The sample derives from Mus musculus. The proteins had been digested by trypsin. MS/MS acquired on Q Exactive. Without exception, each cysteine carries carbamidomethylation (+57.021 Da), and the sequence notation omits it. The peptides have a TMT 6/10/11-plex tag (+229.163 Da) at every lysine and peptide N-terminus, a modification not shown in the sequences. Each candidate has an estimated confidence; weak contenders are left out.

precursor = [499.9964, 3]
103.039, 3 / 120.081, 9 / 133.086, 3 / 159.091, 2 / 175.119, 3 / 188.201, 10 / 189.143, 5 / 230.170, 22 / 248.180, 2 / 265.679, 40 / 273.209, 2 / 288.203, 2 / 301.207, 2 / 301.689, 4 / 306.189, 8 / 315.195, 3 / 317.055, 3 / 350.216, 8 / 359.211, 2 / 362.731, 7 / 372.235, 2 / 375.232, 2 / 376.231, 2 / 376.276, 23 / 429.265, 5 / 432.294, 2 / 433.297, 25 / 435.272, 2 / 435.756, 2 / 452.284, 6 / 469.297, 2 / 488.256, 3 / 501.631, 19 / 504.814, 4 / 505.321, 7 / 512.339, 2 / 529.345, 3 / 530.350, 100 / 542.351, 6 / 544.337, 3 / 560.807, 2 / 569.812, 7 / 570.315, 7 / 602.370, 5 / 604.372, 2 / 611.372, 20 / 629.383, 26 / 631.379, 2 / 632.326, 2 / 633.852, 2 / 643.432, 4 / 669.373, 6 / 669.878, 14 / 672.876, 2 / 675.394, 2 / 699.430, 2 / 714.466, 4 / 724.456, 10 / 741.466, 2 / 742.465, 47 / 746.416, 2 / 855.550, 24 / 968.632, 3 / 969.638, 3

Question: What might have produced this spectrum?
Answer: AAGISLLIPGK 99%

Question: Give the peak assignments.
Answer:
- y3, 530.350
- b6, 742.465
- y3²⁺, 265.679
- b5, 629.383
- y2, 433.297
- b7, 855.550
- y1, 376.276
- tag ion, 230.170
- b5-H2O, 611.372
- b6-H2O, 724.456
- b4, 542.351
- b3, 429.265
- y4, 643.432
- b8, 968.632
- b8 M+1, 969.638
- b1, 301.207
- a1, 273.209
- y3-H2O, 512.339

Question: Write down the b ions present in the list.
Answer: b1, b3, b4, b5, b6, b7 and b8.

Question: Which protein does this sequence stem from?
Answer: Rap1 GTPase-activating protein (Rap1gap, A2ALS7), residues 193 to 203.

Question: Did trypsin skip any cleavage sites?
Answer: No missed cleavages.

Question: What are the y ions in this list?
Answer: y1, y2, y3 and y4.